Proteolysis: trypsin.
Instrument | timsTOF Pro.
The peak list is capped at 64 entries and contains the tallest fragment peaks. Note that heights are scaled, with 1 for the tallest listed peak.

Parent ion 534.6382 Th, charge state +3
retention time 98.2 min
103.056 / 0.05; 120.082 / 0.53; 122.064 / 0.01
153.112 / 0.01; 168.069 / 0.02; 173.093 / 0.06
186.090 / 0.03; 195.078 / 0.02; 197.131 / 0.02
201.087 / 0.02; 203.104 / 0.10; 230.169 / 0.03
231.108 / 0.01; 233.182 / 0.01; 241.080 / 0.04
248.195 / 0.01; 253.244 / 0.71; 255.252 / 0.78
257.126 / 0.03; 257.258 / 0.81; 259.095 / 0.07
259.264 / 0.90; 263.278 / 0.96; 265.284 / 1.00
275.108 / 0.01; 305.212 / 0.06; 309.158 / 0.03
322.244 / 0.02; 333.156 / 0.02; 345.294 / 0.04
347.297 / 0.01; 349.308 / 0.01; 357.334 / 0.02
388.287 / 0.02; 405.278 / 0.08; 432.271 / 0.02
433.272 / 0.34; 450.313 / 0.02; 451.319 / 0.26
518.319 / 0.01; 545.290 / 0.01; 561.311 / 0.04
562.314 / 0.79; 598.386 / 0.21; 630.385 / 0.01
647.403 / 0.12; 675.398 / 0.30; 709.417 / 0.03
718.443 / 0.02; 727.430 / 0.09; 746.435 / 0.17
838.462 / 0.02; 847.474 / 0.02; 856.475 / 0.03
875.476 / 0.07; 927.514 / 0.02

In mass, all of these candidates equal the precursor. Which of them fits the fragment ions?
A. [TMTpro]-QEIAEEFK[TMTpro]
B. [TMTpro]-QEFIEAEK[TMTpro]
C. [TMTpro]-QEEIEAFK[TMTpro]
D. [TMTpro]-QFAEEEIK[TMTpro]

(A)
Tally of matched b and y ions: 10 for A, 3 for B, 4 for C and 2 for D.

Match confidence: confident
Peak labels: 562.31: b2, 120.08: imm F, 433.27: b1, 675.40: b3, 451.32: y1, 598.39: y2, 746.44: b4, 647.40: a3, 727.43: y3, 405.28: a1, 875.48: b5, 305.21: cleaved tag, 709.42: y3-H2O, 856.48: y4, 718.44: a4, 838.46: y4-H2O, 927.51: y5, 545.29: b2-NH3